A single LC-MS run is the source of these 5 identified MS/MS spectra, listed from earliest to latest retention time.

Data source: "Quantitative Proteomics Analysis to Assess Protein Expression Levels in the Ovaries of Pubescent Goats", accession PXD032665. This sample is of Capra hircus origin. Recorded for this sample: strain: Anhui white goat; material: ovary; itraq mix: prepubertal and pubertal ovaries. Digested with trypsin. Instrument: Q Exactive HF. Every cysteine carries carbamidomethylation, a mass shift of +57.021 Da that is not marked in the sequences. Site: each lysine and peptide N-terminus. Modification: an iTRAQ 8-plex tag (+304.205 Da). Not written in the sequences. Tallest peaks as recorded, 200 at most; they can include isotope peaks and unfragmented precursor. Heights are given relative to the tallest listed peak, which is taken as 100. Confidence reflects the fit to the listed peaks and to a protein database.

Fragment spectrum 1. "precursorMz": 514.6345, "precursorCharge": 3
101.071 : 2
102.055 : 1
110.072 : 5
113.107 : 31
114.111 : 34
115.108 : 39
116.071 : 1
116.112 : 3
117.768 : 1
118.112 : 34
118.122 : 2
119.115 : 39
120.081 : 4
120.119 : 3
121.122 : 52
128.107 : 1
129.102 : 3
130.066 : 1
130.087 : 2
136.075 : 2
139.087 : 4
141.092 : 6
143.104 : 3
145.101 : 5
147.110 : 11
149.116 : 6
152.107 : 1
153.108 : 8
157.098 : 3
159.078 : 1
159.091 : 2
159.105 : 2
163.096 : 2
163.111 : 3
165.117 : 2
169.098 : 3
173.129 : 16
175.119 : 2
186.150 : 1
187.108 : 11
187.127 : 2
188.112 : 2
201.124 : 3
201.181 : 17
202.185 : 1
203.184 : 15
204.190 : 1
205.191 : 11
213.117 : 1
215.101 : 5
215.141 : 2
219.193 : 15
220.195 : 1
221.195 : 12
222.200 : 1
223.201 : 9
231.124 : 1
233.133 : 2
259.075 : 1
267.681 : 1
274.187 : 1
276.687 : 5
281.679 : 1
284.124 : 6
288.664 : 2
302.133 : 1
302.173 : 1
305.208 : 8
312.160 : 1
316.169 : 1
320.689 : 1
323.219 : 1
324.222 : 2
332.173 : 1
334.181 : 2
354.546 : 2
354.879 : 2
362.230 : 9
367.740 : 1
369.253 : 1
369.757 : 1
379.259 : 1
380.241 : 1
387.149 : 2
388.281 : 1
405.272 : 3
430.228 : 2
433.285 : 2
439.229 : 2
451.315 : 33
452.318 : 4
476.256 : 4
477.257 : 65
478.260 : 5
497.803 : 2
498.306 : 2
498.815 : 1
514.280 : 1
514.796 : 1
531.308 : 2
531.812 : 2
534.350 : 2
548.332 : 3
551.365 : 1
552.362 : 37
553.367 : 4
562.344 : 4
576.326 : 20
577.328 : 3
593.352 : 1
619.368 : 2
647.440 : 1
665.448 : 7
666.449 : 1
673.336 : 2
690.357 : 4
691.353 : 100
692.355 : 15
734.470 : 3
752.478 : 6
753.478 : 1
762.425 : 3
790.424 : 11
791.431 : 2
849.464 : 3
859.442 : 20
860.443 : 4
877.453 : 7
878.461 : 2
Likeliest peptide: GDVDVSLTK (confident, 99%)
What each peak is: reporter ion (113.107), reporter ion (114.111), reporter ion (115.108), reporter ion (116.112), reporter ion (118.112), reporter ion (118.122), reporter ion (119.115), reporter ion (120.119), reporter ion (121.122), int(VS-H2O) (169.098), int(SL-CO) (173.129), int(VS) (187.108), int(VS) iso1 (188.112), int(SL) (201.124), int(DV) (215.101), y2-H2O²⁺ (267.681), y2²⁺ (276.687), int(DVS-H2O) (284.124), int(DVS) (302.133), y3-H2O²⁺ (324.222), b1 (362.230), y4-H2O²⁺ (367.740), y1 (451.315), y1 iso1 (452.318), b2 (477.257), b2 iso1 (478.260), y2-H2O (534.350), a3 (548.332), y2 (552.362), y2 iso1 (553.367), b3 (576.326), b3 iso1 (577.328), y3-H2O (647.440), y3 (665.448), y3 iso1 (666.449), b4-H2O (673.336), b4 (691.353), b4 iso1 (692.355), y4-H2O (734.470), y4 (752.478), y4 iso1 (753.478), a5 (762.425), b5 (790.424), b5 iso1 (791.431), b6-H2O (859.442), b6-H2O iso1 (860.443), b6 (877.453), b6 iso1 (878.461)

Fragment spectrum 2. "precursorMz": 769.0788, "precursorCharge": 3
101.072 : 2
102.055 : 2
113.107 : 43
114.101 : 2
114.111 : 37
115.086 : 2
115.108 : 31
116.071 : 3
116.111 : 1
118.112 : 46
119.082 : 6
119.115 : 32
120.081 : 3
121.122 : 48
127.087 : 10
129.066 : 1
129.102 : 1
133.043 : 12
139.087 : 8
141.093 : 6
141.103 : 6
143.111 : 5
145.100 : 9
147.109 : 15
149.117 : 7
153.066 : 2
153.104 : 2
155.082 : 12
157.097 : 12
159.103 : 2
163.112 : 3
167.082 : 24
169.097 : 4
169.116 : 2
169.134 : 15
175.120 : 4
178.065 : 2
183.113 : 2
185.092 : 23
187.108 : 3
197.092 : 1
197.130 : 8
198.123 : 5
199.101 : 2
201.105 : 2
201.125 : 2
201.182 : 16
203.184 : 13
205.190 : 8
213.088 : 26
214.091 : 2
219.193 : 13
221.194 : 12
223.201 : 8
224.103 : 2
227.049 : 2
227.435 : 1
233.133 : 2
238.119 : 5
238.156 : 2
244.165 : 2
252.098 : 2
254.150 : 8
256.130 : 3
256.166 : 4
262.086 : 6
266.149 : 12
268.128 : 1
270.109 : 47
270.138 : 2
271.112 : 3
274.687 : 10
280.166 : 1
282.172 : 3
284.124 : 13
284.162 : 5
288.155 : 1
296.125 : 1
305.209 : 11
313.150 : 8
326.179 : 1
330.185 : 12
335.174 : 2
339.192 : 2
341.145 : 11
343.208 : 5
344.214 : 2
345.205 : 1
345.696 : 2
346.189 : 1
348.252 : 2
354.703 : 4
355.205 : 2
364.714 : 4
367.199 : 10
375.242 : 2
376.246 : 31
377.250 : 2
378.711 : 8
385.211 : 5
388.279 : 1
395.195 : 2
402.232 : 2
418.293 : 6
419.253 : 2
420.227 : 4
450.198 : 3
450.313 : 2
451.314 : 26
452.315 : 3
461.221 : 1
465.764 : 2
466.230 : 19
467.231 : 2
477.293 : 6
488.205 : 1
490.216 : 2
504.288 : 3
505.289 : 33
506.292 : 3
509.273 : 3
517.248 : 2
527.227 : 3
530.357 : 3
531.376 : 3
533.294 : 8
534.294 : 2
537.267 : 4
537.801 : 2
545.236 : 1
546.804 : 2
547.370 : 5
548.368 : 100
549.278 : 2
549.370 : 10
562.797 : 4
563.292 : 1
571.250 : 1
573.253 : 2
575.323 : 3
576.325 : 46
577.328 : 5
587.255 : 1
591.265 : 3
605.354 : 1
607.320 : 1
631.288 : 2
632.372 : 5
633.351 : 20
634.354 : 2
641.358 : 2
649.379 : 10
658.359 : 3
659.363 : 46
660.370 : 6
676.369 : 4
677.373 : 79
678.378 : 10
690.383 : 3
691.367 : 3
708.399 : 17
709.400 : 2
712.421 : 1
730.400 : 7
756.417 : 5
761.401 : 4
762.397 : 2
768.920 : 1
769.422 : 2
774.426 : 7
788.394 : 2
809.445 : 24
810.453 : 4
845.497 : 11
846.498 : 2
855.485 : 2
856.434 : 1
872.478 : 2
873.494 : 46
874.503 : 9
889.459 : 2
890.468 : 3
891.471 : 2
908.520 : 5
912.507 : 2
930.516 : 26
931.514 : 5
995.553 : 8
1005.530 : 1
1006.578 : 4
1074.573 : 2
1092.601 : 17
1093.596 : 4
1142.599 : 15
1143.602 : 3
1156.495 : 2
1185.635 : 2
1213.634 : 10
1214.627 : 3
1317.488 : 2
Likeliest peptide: AEATPVGPDAPSVTCPK (confident, 99%)
What each peak is: imm(E) (102.055), reporter ion (113.107), reporter ion (114.111), reporter ion (115.108), reporter ion (116.111), reporter ion (118.112), reporter ion (119.115), reporter ion (121.122), int(GP-CO) (127.087), int(VG-CO) (129.102), imm(C(cam)) (133.043), int(AP-CO) (141.103), int(GP) (155.082), int(VG) (157.097), int(PS-H2O) (167.082), int(AP) (169.097), int(PV-CO) (169.134), int(PS) (185.092), int(SV) (187.108), int(PV) (197.130), int(PD) (213.088), int(PD) iso1 (214.091), int(APS-H2O) (238.119), int(PVG) (254.150), int(APS) (256.130), int(TC) (262.086), int(GPD) (270.109), int(GPD) iso1 (271.112), y2²⁺ (274.687), int(PDA) (284.124), int(SVT) (288.155), intact tag (305.209), int(GPDA) (341.145), y3-NH3²⁺ (346.189), a1 (348.252), y3²⁺ (354.703), y3²⁺ iso1 (355.205), b1 (376.246), b1 iso1 (377.250), y1 (451.314), y1 iso1 (452.315), int(PVGPD) (466.230), int(PVGPD) iso1 (467.231), a2 (477.293), b2 (505.289), b2 iso1 (506.292), y2-H2O (530.357), int(PVGPDA) (537.267), y7-H2O²⁺ (537.801), int(PSVTC) (545.236), y7²⁺ (546.804), y2 (548.368), y2 iso1 (549.370), b3 (576.325), b3 iso1 (577.328), a4 (649.379), b4-H2O (659.363), b4-H2O iso1 (660.370), b4 (677.373), b4 iso1 (678.378), y3-H2O (690.383), y3-NH3 (691.367), y3 (708.399), y3 iso1 (709.400), b5-H2O (756.417), b5 (774.426), y4 (809.445), y4 iso1 (810.453), a6 (845.497), a6 iso1 (846.498), b6-H2O (855.485), b6 (873.494), b6 iso1 (874.503), y5 (908.520), b7-H2O (912.507), b7 (930.516), b7 iso1 (931.514), y6 (995.553), y7-H2O (1074.573), y7 (1092.601), y7 iso1 (1093.596), b9 (1142.599), b9 iso1 (1143.602), a10 (1185.635), b10 (1213.634), b10 iso1 (1214.627)

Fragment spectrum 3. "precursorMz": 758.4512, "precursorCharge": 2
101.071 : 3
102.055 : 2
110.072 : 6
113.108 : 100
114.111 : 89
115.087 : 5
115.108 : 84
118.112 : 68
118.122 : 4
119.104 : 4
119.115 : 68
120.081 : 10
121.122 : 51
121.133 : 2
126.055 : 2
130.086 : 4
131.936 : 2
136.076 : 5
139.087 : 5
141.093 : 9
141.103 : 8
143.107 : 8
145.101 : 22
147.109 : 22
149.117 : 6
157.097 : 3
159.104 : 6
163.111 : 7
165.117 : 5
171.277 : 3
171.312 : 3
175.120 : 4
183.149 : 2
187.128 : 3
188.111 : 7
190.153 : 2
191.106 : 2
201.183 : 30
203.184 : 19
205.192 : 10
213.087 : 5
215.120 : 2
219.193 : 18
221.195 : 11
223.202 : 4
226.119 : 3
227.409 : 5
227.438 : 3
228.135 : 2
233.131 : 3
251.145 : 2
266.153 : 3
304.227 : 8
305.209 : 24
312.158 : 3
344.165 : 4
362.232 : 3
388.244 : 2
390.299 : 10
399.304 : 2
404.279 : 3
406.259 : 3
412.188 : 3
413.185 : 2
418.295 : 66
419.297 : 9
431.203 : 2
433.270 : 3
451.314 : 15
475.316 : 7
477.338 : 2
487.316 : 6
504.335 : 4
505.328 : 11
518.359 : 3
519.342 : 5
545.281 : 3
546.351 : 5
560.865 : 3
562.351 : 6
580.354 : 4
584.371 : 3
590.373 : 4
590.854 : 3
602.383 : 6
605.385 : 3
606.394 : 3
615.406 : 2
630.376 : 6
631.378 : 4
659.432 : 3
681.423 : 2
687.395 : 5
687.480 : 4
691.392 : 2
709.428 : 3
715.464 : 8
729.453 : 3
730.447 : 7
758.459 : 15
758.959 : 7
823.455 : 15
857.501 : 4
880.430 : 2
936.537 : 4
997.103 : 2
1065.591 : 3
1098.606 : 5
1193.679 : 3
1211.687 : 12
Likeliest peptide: LGSFNLEK (confident, 98%)
What each peak is: imm(E) (102.055), reporter ion (113.108), reporter ion (114.111), reporter ion (115.108), reporter ion (118.112), reporter ion (118.122), reporter ion (119.104), reporter ion (119.115), reporter ion (121.122), intact tag (305.209), a1 (390.299), b1 (418.295), b1 iso1 (419.297), y1 (451.314), b2 (475.316), b3 (562.351), y2 (580.354), a4 (681.423), b4-H2O (691.392), b4 (709.428), b5 (823.455), b6 (936.537), b7 (1065.591), y7 (1098.606)

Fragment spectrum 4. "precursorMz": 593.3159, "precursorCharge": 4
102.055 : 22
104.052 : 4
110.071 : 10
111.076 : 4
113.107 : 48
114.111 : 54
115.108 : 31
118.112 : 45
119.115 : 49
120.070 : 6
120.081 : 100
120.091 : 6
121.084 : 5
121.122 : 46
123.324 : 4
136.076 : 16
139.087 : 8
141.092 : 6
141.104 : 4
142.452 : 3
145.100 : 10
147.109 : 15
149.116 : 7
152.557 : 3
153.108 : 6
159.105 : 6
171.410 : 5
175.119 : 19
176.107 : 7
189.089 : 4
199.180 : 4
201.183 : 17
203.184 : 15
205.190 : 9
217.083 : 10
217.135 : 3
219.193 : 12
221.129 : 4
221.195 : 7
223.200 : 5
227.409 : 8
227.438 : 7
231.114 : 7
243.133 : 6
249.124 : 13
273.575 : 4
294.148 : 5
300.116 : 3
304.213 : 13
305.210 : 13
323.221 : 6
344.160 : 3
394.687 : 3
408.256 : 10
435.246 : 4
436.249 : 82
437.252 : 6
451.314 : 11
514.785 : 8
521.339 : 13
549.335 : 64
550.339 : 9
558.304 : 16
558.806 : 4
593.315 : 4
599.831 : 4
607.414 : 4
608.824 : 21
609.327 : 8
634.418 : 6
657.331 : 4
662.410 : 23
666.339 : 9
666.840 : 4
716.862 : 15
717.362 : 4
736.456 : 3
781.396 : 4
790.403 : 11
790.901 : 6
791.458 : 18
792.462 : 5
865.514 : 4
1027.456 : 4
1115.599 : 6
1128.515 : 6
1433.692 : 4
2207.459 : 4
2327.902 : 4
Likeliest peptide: MLLEFTDTSYEEKR (confident, 99%)
What each peak is: imm(E) (102.055), imm(M) (104.052), reporter ion (113.107), reporter ion (114.111), reporter ion (115.108), reporter ion (118.112), reporter ion (119.115), reporter ion (121.122), imm(Y) (136.076), y1 (175.119), int(TD) (217.083), int(FT-CO) (221.129), int(LE) (243.133), int(FT) (249.124), y2²⁺ (304.213), intact tag (305.210), a1 (408.256), b1 (436.249), b1 iso1 (437.252), y5²⁺ (514.785), a2 (521.339), b2 (549.335), b2 iso1 (550.339), y6²⁺ (558.304), y6²⁺ iso1 (558.806), prec⁴⁺ (593.315), y7-H2O²⁺ (599.831), y2 (607.414), y7²⁺ (608.824), y7²⁺ iso1 (609.327), a3 (634.418), y8-H2O²⁺ (657.331), b3 (662.410), y8²⁺ (666.339), y8²⁺ iso1 (666.840), y9²⁺ (716.862), y9²⁺ iso1 (717.362), y3 (736.456), y10-H2O²⁺ (781.396), y10²⁺ (790.403), y10²⁺ iso1 (790.901), b4 (791.458), b4 iso1 (792.462), y4 (865.514), y6 (1115.599)

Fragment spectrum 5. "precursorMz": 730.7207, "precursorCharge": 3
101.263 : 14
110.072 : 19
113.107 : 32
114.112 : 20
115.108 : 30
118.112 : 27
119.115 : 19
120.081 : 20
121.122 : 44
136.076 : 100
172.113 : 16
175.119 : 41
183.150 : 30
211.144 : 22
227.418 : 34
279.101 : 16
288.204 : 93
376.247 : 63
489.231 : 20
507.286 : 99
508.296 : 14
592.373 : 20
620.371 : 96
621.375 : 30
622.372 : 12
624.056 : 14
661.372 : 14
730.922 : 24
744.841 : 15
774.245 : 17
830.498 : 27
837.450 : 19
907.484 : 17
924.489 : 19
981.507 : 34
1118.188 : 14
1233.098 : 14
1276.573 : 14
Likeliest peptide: AMLPLYDTGSGTIYDLR (confident, 99%)
What each peak is: reporter ion (113.107), reporter ion (114.112), reporter ion (115.108), reporter ion (118.112), reporter ion (119.115), reporter ion (121.122), imm(Y) (136.076), y1 (175.119), int(LP-CO) (183.150), int(LP) (211.144), y2 (288.204), b1 (376.247), b2 (507.286), a3 (592.373), b3 (620.371), b3 iso1 (621.375), y5-H2O (661.372), b5 (830.498), y7 (837.450), y8 (924.489), y9 (981.507)